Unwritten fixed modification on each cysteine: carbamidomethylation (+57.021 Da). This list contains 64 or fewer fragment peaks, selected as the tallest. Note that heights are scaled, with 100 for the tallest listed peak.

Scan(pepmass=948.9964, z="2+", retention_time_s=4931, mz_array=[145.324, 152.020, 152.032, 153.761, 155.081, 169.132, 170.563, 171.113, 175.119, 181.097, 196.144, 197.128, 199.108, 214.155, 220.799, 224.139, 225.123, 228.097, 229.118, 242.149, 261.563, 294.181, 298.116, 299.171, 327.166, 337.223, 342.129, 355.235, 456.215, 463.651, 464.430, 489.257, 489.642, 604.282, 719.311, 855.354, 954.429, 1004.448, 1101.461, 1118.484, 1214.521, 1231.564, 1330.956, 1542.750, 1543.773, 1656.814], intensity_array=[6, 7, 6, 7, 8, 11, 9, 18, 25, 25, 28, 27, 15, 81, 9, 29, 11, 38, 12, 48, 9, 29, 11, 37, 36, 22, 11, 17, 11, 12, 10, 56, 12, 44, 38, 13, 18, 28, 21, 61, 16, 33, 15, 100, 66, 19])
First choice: QILPTLLNGLDDDQWR
Match confidence: 0.99
Molecular formula: C84H133N23O27; Precursor mass error: +2.2 ppm; Intensity explained: 59%; Bond coverage: 9 of 15; Protein match: eIF-2-alpha kinase activator GCN1 (MMYC01_202657, A0A175WD14); Protein positions: 1477-1492; Taxon: Madurella mycetomatis; Observed mass: 1895.978 Da; Order not fixed by the main ion series: Q1-I2, P4-L6, G9-D11, Q14-W15
Labelled peaks: 171.113 -> int. GL; 175.119 -> y1; 181.097 -> int. PT-H2O; 199.108 -> int. PT; 214.155 -> a2; 224.139 -> b2-H2O; 225.123 -> b2-NH3; 229.118 -> int. LD; 242.149 -> b2; 337.223 -> b3-H2O; 355.235 -> b3; 489.257 -> y3; 604.282 -> y4; 719.311 -> y5; 1004.448 -> y8; 1101.461 -> y9-NH3; 1118.484 -> y9; 1231.564 -> y10; 1542.750 -> y13

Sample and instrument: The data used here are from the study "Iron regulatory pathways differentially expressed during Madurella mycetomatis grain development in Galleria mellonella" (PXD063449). Sample organism: Madurella mycetomatis. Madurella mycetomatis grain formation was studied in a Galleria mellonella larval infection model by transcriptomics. Recorded for this sample: strain: MM55; material: mycelia; treatment: iron limitation; time: 7 days; medium: iron-deplete yeast nitrogen base with glucose and glutamine, pH 6.5; extract: SDS lysate, FASP tryptic digest. The peptides result from digestion with trypsin. Instrument: Q Exactive, HCD.